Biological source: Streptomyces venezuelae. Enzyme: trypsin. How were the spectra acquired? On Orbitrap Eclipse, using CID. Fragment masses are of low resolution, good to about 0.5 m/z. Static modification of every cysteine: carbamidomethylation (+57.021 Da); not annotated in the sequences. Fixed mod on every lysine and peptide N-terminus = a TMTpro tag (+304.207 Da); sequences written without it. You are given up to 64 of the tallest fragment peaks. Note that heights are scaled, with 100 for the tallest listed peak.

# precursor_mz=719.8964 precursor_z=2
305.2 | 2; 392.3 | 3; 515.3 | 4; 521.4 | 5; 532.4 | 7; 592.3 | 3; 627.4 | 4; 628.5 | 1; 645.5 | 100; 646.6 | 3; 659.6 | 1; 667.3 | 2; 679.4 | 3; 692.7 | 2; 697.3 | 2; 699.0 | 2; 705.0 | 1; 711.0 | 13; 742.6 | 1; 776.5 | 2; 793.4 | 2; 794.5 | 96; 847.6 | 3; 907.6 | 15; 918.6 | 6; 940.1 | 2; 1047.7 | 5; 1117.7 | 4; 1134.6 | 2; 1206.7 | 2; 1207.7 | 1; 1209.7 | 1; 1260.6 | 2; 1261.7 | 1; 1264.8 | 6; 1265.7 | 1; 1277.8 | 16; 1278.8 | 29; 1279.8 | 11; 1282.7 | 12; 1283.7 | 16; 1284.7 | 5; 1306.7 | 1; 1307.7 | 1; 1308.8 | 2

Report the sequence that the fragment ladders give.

A neutral mass of 1437.778 Da follows from the precursor at m/z 719.8964 with charge 2+.

Series: y; read from: C-terminus; start: water plus a proton (19.018):
y? 532.4: +513.4 = a stretch of undetermined residues
y? 645.5: +113.1 = L/I
y? 847.6: +202.1 = a gap that fits A + M, or D + S, or T + T (order open)
y? 918.6: +71.0 = A
y? 1047.7: +129.1 = E
Taking the last y ion from MH+ leaves 391.1 = S with the terminal +304.21

Stepping through the b ions from the N-terminus, beginning from a proton (1.007):
b1 392.3: +391.3 = S with the terminal +304.21
b2 521.4: +129.1 = E
b3 592.3: +70.9 = A
b4 679.4: +87.1 = S
b5 794.5: +115.1 = D
b6 907.6: +113.1 = L/I
b8 1117.7: +210.1 = a gap that fits L/I + P (order open)
b9 1264.8: +147.1 = F
Delta (MH+ - H2O - last b): 156.0 = R

These singly charged ions give only part of the sequence: SEASDL[210.1]FR. L stands for leucine or isoleucine, which have the same mass.

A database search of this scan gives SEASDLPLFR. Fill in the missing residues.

The gap of 210.1 is PL, calculated 210.137.
Total: 1437.779 Da calculated, 1437.778 Da from the precursor.

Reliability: 99%
Fragment matches: {"y5": 645.5, "b5": 794.5, "b6": 907.6, "parent-H2O^2": 711.0, "y4": 532.4, "y8": 918.6, "b9": 1264.8, "b2": 521.4, "y9": 1047.7, "b8": 1117.7, "y5 isotope": 646.6, "b3": 592.3, "b1": 392.3, "y7": 847.6, "b4": 679.4, "b9 isotope": 1265.7}